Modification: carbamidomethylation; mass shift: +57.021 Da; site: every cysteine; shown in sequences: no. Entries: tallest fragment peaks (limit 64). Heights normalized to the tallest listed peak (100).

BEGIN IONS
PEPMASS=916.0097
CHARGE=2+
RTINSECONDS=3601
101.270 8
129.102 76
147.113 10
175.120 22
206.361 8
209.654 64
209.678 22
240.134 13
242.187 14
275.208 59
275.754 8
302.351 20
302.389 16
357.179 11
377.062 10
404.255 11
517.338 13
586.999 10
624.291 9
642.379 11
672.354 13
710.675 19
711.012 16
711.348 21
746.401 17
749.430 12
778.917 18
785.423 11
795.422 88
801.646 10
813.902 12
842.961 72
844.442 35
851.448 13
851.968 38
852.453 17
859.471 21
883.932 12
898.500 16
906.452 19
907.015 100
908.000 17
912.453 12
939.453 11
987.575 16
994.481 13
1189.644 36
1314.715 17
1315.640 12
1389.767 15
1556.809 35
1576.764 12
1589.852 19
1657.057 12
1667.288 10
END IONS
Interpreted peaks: 129.10 (y1-H2O), 147.11 (y1), 242.19 (b2), 275.21 (y2), 404.26 (y3), 517.34 (y4), 642.38 (b6), 746.40 (y6), 778.92 (b14++), 795.42 (y14++), 842.96 (b15++), 844.44 (b8), 859.47 (y7), 907.02 (precursor-H2O++), 987.58 (y8), 1189.64 (y10), 1314.72 (b12), 1389.77 (y12), 1556.81 (b14), 1589.85 (y14)
Proposed peptide: LKAESLSDKLNDLEKK
Assignment confidence: confident, 99%
PTMs: none | Calculated monoisotopic mass: 1830.0098 Da | Source protein: Citron Rho-interacting kinase (CIT, O14578) | Order taken from the database: L1-K2, A3-E4, S5-L6, S7-D8, N11-D12

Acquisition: The sample under study is from Homo sapiens. Conditions of this sample: material: cultured breast cancer cells; fraction: 01. Protease used: trypsin. Fragmented using HCD.